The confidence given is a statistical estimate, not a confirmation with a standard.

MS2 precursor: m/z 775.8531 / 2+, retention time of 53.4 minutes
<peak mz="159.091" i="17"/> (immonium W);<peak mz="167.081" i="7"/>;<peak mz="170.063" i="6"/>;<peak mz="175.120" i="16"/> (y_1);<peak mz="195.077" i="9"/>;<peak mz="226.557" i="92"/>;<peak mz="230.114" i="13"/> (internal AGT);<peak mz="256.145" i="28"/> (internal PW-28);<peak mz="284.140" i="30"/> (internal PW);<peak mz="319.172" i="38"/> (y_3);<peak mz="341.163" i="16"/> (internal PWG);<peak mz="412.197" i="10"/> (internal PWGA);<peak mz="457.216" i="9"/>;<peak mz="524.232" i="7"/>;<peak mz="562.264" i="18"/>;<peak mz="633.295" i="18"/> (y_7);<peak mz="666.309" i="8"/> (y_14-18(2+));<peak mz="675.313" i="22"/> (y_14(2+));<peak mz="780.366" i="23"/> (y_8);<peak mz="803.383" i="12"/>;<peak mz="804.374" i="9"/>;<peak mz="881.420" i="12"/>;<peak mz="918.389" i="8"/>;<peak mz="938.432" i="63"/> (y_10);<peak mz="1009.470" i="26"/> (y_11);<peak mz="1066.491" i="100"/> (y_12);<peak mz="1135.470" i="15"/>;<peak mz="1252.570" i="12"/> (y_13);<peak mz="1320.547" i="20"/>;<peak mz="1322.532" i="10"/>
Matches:
1. GGSPWGAGTFAGADGSR 99%
Precursor error: +0.4 ppm | Matched intensity: 65% | Backbone bonds with an ion: 9 of 16 | Measured neutral mass: 1549.692 Da

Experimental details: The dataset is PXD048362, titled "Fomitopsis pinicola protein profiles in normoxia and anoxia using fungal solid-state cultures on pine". The origin of the sample is Fomitopsis pinicola. Protease for the digest: trypsin. Instrument | Orbitrap Exploris 480.